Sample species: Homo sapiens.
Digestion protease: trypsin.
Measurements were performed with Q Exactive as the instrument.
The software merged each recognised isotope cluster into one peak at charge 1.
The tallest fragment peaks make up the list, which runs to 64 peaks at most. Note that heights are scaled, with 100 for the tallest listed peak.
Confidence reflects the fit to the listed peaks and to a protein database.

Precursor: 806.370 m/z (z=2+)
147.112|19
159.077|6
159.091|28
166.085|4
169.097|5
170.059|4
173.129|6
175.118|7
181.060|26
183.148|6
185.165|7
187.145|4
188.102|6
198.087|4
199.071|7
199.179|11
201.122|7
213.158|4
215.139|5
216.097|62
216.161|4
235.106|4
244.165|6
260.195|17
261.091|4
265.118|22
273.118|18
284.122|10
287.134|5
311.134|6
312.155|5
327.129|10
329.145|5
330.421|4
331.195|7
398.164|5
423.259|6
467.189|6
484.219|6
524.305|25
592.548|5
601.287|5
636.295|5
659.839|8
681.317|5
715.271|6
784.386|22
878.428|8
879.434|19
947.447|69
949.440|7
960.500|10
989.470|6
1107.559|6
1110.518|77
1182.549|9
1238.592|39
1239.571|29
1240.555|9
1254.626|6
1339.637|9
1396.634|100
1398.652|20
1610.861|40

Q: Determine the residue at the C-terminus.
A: The residue is lysine (K).

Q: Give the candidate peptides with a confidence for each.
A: SQGTGAYYMETYLK
Confidence: 0.99

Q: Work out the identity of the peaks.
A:
- y12, 1396.634
- y8, 1110.518
- y7, 947.447
- b2, 216.097
- y4, 524.305
- internal-TY, 265.118
- y6, 784.386
- y1, 147.112
- b3, 273.118
- y2, 260.195
- b2-NH3, 199.071
- b6-H2O, 484.219
- y3, 423.259
- a2, 188.102
- internal-GT, 159.077
- internal-QGT, 287.134
- b2-H2O, 198.087
- internal-ME, 261.091
- internal-AY, 235.106

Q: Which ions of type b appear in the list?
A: b2 and b3.

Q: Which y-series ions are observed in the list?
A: y1, y2, y3, y4, y6, y7, y8 and y12.